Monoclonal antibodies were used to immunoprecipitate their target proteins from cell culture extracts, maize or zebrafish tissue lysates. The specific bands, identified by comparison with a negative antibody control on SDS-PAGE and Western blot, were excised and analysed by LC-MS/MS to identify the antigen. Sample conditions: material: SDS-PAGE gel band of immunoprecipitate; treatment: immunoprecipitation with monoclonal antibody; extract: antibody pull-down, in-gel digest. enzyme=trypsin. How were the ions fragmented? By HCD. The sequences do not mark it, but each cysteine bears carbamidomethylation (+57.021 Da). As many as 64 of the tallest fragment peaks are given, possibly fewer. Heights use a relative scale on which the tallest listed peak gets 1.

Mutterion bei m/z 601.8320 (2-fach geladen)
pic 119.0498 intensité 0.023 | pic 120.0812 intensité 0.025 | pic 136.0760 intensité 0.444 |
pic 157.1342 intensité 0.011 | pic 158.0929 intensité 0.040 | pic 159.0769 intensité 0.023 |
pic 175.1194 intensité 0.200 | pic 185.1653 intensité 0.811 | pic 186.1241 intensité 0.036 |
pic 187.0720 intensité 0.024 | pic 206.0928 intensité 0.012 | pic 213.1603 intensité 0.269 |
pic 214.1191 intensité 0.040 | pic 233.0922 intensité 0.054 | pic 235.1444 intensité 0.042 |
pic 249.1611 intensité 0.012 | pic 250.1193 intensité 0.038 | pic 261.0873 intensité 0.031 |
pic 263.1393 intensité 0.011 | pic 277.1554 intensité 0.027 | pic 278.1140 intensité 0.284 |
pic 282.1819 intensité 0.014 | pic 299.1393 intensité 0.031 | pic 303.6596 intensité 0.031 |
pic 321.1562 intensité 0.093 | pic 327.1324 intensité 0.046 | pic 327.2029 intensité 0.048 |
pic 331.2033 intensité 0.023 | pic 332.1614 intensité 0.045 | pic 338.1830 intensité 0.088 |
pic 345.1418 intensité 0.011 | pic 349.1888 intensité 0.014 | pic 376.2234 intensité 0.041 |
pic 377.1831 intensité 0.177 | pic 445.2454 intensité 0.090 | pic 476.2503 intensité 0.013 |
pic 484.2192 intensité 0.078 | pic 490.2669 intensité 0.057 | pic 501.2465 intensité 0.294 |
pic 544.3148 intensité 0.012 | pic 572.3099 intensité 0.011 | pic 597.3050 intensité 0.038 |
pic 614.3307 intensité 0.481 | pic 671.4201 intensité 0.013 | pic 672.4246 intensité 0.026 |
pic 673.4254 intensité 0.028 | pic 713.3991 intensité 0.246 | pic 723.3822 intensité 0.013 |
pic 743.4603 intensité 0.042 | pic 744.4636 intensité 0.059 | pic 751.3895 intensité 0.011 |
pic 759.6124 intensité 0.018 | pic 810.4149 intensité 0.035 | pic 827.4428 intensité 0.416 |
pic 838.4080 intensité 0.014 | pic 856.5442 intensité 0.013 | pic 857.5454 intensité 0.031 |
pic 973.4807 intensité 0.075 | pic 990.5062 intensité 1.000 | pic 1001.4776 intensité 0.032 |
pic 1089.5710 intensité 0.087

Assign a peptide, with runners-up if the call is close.
LVYNVLYYR 99%

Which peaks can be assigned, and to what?
175.1194 → y1+
338.1830 → y2+
501.2465 → y3+
614.3307 → y4+
713.3991 → y5+
827.4428 → y6+
990.5062 → y7+
1089.5710 → y8+
213.1603 → b2+
376.2234 → b3+
490.2669 → b4+
158.0929 → y1-NH3+
321.1562 → y2-NH3+
484.2192 → y3-NH3+
597.3050 → y4-NH3+
810.4149 → y6-NH3+
973.4807 → y7-NH3+
572.3099 → b5-NH3+
185.1653 → a2+
186.1241 → internal NV-CO
214.1191 → internal NV
235.1444 → internal VY-CO
249.1611 → internal LY-CO
250.1193 → internal YN-CO
263.1393 → internal VY
277.1554 → internal LY
278.1140 → internal YN
299.1393 → internal YY-CO
327.1324 → internal YY
327.2029 → internal NVL
377.1831 → internal VYN
476.2503 → internal VYNV
136.0760 → imm. Y

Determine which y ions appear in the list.
y1, y2, y3, y4, y5, y6, y7 and y8.

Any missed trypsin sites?
Missed sites: 0.